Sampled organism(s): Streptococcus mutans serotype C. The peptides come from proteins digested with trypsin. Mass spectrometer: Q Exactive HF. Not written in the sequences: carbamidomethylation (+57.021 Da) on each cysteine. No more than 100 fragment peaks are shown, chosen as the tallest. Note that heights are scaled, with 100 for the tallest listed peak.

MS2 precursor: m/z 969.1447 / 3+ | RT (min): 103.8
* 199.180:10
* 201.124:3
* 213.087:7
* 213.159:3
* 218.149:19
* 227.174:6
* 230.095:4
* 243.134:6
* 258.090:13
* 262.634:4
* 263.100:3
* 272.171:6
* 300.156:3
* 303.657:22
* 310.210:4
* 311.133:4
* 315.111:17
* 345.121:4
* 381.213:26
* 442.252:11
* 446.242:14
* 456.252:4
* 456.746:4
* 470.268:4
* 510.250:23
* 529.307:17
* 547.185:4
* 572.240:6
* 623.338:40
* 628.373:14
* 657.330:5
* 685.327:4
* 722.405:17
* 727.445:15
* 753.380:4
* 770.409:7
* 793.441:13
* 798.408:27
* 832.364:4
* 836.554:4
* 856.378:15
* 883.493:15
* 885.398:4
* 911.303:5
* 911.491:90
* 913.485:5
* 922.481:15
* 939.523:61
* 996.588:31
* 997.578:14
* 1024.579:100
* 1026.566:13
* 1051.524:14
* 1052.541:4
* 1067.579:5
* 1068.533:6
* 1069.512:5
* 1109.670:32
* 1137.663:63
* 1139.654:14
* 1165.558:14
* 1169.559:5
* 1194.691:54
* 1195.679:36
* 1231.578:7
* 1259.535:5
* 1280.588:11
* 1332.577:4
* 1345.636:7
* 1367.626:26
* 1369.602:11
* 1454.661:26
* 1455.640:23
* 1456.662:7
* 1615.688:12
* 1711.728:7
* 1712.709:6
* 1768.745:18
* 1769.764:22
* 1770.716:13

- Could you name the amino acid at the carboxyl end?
  Lysine [K].

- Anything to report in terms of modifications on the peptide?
  Modifications to report: none.

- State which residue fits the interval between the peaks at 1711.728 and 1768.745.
  That is a gap of 57.017, so it matches glycine (G) (residue mass 57.021).

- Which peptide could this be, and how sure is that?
  GEDNRLLLIIGPCSSDNEEAVLEYAK
Confidence: near certain
Next best: none found

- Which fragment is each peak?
  internal LL-CO = 199.180 | y2-NH3 = 201.124 | internal VL = 213.159 | y2 = 218.149 | internal LL = 227.174 | internal PC-CO = 230.095 | internal LE = 243.134 | internal PC = 258.090 | internal EAV = 300.156 | y5-NH3²⁺ = 303.657 | internal GPC = 315.111 | internal PCS = 345.121 | y3 = 381.213 | b8²⁺ = 456.252 | y4 = 510.250 | b5 = 572.240 | y5 = 623.338 | a6 = 657.330 | b6 = 685.327 | y6 = 722.405 | a7 = 770.409 | y7 = 793.441 | b7 = 798.408 | y15²⁺ = 856.378 | a8 = 883.493 | b8 = 911.491 | y8 = 922.481 | b9 = 1024.579 | y9 = 1051.524 | a10 = 1109.670 | b10 = 1137.663 | y10 = 1165.558 | b11 = 1194.691 | y11 = 1280.588 | y12 = 1367.626 | y13 = 1454.661 | y15 = 1711.728 | y16 = 1768.745 | y16 isotope = 1769.764

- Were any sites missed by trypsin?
  missed=1; after R5.